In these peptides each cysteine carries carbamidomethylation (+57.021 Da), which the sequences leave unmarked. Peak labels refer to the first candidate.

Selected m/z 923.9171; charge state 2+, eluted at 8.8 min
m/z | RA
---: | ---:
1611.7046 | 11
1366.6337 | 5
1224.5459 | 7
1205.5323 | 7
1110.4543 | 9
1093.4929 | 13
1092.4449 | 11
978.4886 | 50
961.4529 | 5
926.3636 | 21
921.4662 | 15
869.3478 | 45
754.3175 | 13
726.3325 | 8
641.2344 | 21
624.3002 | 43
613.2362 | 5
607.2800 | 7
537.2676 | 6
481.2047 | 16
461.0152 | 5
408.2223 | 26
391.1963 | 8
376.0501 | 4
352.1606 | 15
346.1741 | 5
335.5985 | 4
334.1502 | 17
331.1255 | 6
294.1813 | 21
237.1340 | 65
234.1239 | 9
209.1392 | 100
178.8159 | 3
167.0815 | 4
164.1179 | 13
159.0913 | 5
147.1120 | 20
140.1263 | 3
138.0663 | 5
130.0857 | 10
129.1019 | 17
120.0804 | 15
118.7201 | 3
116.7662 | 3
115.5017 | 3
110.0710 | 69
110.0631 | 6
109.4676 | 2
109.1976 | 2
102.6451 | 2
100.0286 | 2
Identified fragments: 147.11 y1 +K, 294.18 y2 +F, 408.22 y3 +N, 537.27 y4 +E, 624.30 y5 +S, 921.47 y8 +PSI, 978.49 y9 +G, 1366.63 y12 +CLD, 237.13 b2 +HV, 352.16 b3 +D, 481.20 b4 +E, 641.23 b5 +C, 754.32 b6 +L, 869.35 b7 +D, 926.36 b8 +G, 1110.45 b10 +PS, 129.10 y1-H2O, 130.09 y1-NH3, 391.20 y3-NH3, 607.28 y5-NH3, 961.45 y9-NH3, 334.15 b3-H2O, 1092.44 b10-H2O, 1205.53 b11-H2O, 209.14 a2, 613.24 a5, 331.13 internal SEN, 110.07 imm(H), 120.08 imm(F)
Possible peptides:
1. HVDECLDGPSISENFK	99%
Modified residues: only the fixed ones
Elemental formula: C78H119N21O29S
Calculated mass: 1845.8203 Da
Error: -0.4 ppm
Bond coverage: 13 of 15
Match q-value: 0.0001
Residues whose order the peaks leave open: H1-V2, P9-S10

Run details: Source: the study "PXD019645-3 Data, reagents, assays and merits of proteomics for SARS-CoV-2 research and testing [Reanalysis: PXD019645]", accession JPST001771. Experimental condition: material: cells. Proteolysis was carried out with trypsin. Spectrometer: Orbitrap Fusion Lumos.